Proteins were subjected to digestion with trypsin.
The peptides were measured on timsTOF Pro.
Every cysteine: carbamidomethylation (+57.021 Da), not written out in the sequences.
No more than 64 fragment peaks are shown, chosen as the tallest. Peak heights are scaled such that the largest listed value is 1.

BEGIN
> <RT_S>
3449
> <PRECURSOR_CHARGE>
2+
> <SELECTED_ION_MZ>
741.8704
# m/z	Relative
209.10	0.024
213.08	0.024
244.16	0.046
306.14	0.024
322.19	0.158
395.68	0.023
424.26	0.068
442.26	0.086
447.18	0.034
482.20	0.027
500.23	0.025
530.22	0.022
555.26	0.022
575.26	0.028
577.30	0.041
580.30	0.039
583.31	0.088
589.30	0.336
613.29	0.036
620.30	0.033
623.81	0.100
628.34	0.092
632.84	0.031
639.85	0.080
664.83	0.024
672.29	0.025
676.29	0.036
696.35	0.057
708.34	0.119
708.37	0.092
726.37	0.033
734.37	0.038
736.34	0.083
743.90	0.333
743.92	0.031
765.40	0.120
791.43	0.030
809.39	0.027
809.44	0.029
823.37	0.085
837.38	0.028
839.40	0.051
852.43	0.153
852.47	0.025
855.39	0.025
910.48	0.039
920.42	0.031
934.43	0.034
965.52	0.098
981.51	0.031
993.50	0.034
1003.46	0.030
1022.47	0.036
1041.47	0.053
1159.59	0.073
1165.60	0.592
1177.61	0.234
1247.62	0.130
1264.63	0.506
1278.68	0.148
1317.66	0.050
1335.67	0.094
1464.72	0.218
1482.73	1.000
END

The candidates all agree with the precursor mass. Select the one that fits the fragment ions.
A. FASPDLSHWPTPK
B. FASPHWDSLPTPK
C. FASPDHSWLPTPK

Option A: FASPDLSHWPTPK.

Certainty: almost certain, 99%
Annotation: {"y(2)+": 244.16, "b(3)+": 306.14, "y(4)-H2O+": 424.26, "y(4)+": 442.26, "y(10)-H2O++": 580.30, "y(10)++": 589.30, "b(6)-H2O+": 613.29, "b(11)++": 620.30, "y(11)-H2O++": 623.81, "y(5)+": 628.34, "PDLSHW internal": 736.34, "y(6)+": 765.40, "b(8)-H2O+": 837.38, "y(7)+": 852.43, "b(8)+": 855.39, "y(8)+": 965.52, "b(9)+": 1041.47, "y(10)-H2O+": 1159.59, "y(10)+": 1177.61, "y(11)-NH3+": 1247.62, "y(11)+": 1264.63, "y(12)-H2O+": 1317.66, "y(12)+": 1335.67, "p+": 1482.73}